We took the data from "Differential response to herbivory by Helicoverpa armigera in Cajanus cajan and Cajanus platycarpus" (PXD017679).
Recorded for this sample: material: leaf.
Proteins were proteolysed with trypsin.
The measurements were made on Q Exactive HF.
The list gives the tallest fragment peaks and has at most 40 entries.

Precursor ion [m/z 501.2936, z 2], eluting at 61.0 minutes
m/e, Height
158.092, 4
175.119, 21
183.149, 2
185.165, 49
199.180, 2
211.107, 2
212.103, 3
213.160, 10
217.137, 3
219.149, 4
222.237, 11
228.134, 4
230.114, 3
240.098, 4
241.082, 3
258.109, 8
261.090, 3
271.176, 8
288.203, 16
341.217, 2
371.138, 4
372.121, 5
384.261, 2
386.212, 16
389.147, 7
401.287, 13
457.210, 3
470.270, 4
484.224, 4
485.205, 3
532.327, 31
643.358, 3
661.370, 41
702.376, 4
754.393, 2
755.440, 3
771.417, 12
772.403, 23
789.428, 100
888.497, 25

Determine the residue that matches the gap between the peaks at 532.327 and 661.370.
Delta = 129.043; match: glutamate (E) (residue mass 129.043).

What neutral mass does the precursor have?
That works out to 1000.573 Da: (m/z − 1.00728) × 2.

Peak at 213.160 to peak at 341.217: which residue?
Between the peaks lies a gap of 128.057, matching glutamine (Q), for which the residue mass is 128.059.

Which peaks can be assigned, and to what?
m/z 175.119: y1 +R
m/z 288.203: y2 +L
m/z 401.287: y3 +I
m/z 532.327: y4 +M
m/z 661.370: y5 +E
m/z 789.428: y6 +Q
m/z 888.497: y7 +V
m/z 213.160: b2 +IV
m/z 341.217: b3 +Q
m/z 158.092: y1-NH3
m/z 271.176: y2-NH3
m/z 384.261: y3-NH3
m/z 643.358: y5-H2O
m/z 771.417: y6-H2O
m/z 772.403: y6-NH3
m/z 386.212: y6-H2O(2+)
m/z 185.165: a2
m/z 228.134: int. VQ
m/z 230.114: int. QE-CO
m/z 240.098: int. QE-H2O
m/z 258.109: int. QE
m/z 261.090: int. EM
m/z 371.138: int. QEM-H2O
m/z 389.147: int. QEM

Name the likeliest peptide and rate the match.
IVQEMILR (confidence 99%)

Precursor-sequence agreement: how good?
The m/z calculates to 501.2942, so the error is -1.3 ppm.